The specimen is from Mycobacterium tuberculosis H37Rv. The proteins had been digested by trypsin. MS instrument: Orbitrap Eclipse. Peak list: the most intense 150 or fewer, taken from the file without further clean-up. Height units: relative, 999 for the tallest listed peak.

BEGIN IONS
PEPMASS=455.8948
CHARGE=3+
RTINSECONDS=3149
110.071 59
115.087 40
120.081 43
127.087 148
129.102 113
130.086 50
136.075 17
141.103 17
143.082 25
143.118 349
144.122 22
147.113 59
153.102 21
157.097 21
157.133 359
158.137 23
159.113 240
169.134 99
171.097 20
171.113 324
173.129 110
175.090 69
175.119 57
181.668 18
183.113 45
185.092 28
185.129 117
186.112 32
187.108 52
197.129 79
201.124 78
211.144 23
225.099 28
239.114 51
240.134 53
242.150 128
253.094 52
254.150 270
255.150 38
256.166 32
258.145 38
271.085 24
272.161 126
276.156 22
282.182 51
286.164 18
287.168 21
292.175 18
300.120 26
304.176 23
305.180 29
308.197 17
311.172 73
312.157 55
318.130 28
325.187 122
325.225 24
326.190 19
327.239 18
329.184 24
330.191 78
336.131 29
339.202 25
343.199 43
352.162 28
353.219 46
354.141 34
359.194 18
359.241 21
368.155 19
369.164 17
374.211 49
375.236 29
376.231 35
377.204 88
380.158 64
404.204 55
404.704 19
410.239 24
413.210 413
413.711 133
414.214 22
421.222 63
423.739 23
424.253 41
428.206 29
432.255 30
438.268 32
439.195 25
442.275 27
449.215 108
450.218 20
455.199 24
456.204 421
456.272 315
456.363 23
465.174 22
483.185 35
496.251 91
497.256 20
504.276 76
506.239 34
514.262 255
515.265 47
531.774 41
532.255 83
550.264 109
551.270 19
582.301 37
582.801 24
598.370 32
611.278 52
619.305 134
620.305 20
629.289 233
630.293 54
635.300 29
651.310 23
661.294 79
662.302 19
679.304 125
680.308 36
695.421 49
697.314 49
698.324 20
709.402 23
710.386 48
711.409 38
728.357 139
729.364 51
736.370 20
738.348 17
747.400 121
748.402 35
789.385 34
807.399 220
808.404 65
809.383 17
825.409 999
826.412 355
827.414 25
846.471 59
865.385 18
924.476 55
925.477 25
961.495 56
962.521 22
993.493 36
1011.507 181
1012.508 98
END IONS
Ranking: {"AMTTDVKDELSR": "strong"}
Mods: none
Calculated mass: 1364.6606 Da
Cleavages seen: 9 of 11
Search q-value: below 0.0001
Source protein: Probable cell division protein WhiA (whiA, P9WF45)
Protein positions: 2-13
Protein's organism: Mycobacterium tuberculosis
Stretches of unproven order: A1-M2, L10-S11
Ion assignments:
* 175.090 = a2
* 175.119 = y1
* 375.236 = y3
* 423.739 = y7++
* 504.276 = y4
* 531.774 = y9++
* 582.301 = y10++
* 582.801 = y10++ iso1
* 619.305 = y5
* 620.305 = y5 iso1
* 747.400 = y6
* 748.402 = y6 iso1
* 846.471 = y7
* 961.495 = y8
Probably mixed in: VAAISVPVDHTEK (3+), giving y1 147.113, b2 171.113, b3 242.150, y2 276.156, y3 377.204, y4 514.262, y5 629.289, y6 728.357, y7 825.409, y8 924.476, y9 1011.507